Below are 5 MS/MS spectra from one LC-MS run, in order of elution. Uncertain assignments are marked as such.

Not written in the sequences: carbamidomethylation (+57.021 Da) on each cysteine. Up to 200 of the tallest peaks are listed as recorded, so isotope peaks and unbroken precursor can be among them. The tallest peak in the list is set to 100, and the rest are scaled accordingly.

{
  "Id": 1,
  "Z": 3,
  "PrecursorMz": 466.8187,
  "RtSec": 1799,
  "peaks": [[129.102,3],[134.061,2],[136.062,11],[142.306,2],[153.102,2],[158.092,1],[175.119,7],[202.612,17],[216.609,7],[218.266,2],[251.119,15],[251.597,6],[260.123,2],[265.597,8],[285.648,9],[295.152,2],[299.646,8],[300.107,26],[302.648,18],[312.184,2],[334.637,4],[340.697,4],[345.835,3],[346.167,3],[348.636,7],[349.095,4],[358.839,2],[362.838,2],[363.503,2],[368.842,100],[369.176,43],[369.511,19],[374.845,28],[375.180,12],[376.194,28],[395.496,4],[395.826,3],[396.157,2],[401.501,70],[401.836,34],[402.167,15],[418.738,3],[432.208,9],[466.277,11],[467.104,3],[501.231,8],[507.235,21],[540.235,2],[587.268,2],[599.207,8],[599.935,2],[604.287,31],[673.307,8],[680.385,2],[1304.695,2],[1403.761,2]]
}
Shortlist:
  S(ph)RS(ph)HS(ph)PMSNR	secure
Formula: C44H78N19O25P3S; Matched intensity: 19%; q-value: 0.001; Neutral mass: 1397.434 Da
Ion assignments: [(158.092, "y1-NH3"), (175.119, "y1"), (265.597, "b4-H3PO4 2+"), (302.648, "y5 2+"), (349.095, "b5-H3PO4 2+"), (376.194, "y3"), (507.235, "y4"), (604.287, "y5"), (673.307, "y6-H3PO4")]

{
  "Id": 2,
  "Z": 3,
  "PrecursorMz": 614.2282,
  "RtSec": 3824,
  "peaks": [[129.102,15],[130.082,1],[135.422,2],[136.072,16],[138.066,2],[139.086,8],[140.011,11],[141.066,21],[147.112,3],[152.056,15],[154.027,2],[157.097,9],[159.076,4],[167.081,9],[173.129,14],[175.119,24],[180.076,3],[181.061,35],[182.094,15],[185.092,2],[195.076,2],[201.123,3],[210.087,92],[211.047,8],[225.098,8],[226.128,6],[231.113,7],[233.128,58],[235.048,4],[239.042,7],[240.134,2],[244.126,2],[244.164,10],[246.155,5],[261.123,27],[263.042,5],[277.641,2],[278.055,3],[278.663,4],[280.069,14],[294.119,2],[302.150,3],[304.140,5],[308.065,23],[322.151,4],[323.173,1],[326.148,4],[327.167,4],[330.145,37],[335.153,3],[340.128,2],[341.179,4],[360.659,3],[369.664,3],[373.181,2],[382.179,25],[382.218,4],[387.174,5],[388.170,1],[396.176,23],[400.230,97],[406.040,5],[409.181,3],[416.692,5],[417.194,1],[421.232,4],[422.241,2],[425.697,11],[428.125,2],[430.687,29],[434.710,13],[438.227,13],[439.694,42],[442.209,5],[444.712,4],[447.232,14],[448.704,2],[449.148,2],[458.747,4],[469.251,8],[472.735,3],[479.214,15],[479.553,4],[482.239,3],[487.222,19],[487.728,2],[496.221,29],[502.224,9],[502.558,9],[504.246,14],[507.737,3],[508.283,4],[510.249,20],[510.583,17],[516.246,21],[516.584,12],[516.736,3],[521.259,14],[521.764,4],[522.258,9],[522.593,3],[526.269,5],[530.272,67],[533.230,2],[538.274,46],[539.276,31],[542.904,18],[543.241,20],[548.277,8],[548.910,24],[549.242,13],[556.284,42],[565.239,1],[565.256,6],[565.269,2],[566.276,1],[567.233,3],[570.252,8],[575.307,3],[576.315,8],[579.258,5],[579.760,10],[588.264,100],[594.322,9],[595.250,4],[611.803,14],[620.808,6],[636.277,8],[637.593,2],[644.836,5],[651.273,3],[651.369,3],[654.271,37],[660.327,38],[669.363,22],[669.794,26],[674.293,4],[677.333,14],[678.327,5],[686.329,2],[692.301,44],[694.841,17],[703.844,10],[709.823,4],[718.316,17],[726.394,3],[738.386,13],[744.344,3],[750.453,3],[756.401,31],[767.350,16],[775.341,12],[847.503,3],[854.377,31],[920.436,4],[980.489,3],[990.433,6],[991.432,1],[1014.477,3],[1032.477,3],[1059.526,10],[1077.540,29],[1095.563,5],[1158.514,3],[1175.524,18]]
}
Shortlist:
  S(ph)AS(ph)PYPSHSLSS(ph)PQR	probable
Formula: C68H108N21O33P3; Matched intensity: 34%; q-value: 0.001; Neutral mass: 1839.663 Da
Ion assignments: [(140.011, "a1"), (141.066, "b2-H3PO4"), (175.119, "y1"), (211.047, "a2"), (239.042, "b2"), (304.140, "int. PSH-H2O"), (308.065, "b3-H3PO4"), (322.151, "int. PSH"), (382.218, "y3-H2O"), (400.230, "y3"), (406.040, "b3"), (409.181, "int. PSHS"), (428.125, "int. S(ph)PY"), (447.232, "y8-H3PO4 2+"), (469.251, "y4-H3PO4"), (479.214, "y12 3+"), (479.553, "y12 3+ isotope"), (487.222, "y8-H2O 2+"), (487.728, "y8-H2O 2+ isotope"), (496.221, "y8 2+"), (556.284, "y5-H3PO4"), (567.233, "y4"), (579.258, "y10-H2O 2+"), (579.760, "y10-NH3 2+"), (588.264, "y10 2+"), (620.808, "y11-H3PO4 2+"), (654.271, "y5"), (669.363, "y6-H3PO4"), (669.794, "y11 2+"), (718.316, "y12 2+"), (756.401, "y7-H3PO4"), (767.350, "y6"), (854.377, "y7"), (980.489, "y9-H3PO4"), (1077.540, "y10-H3PO4"), (1175.524, "y10")]

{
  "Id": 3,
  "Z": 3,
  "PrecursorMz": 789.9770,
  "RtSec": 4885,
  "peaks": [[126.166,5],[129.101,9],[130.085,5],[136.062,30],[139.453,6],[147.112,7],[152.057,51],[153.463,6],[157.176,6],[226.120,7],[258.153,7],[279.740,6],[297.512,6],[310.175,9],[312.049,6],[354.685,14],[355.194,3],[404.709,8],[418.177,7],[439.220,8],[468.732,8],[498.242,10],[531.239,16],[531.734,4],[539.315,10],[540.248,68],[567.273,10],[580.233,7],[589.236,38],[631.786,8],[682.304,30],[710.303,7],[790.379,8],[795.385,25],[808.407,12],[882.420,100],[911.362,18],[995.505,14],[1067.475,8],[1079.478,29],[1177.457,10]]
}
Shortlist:
  RTGS(ph)NIS(ph)GAS(ph)SDISLDEQYK	outside chance
  RTGS(ph)NIS(ph)GASS(ph)DISLDEQYK	outside chance
  RTGS(ph)NISGAS(ph)S(ph)DISLDEQYK	outside chance
  RT(ph)GSNIS(ph)GAS(ph)SDISLDEQYK	outside chance
Neutral mass: 2366.909 Da
Ion assignments for the first candidate: [(129.101, "y1-H2O"), (130.085, "y1-NH3"), (147.112, "y1"), (258.153, "b2"), (310.175, "y2"), (418.177, "b8-H3PO4 2+"), (498.242, "b5-H3PO4"), (567.273, "y4"), (682.304, "y5"), (795.385, "y6"), (882.420, "y7"), (995.505, "y8")]

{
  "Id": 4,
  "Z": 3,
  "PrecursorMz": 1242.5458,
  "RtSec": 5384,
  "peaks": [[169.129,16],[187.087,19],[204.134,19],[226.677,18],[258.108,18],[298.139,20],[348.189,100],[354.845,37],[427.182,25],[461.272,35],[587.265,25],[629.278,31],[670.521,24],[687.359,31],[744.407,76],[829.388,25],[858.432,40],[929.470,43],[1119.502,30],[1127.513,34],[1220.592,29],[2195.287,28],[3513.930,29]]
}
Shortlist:
  IEEQELSENTSLPAEEANGSLS(ph)EEEANGPELGSGK with an M+1 precursor	uncertain
  IEEQELSENTSLPAEEANGS(ph)LSEEEANGPELGSGK with an M+1 precursor	outside chance
Neutral mass: 3724.616 Da (M+1 peak)
Ion assignments for the first candidate: [(204.134, "y2"), (258.108, "int. EQ"), (298.139, "int. PAE"), (348.189, "y4"), (427.182, "int. PAEE"), (461.272, "y5"), (629.278, "b5"), (829.388, "b7"), (858.432, "y9"), (929.470, "y10"), (1127.513, "y23-H3PO4 2+")]

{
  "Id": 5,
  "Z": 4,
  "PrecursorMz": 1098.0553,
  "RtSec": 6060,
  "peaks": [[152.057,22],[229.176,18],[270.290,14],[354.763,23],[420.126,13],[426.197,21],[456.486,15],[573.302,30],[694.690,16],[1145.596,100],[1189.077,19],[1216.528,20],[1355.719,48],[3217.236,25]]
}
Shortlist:
  IEHGALVHHSGTITCLKFYGNRHLISGAEDGLICIWDAK	outside chance
  FAVLM(ox)WLLT(ph)YVGALFNGLTLLLMAVVS(ph)MFTLPVVY(ph)VK	outside chance
  FAVLM(ox)WLLTYVGALFNGLT(ph)LLLMAVVS(ph)MFTLPVVY(ph)VK	outside chance
  FAVLM(ox)WLLTY(ph)VGALFNGLTLLLMAVVS(ph)MFTLPVVY(ph)VK	outside chance
Neutral mass: 4388.192 Da
Ion assignments for the first candidate: none

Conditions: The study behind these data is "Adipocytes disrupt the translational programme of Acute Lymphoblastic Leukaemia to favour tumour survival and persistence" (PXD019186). The sample originates from Homo sapiens. Sample details: strain: Nalm-6; material: leukaemia cells isolated from co-culture; health: acute lymphoblastic leukaemia; medium: RPMI 1640 with 10% FBS; extract: phosphopeptides (TiO2 enrichment). The proteins had been digested by trypsin. Spectra were acquired on Q Exactive.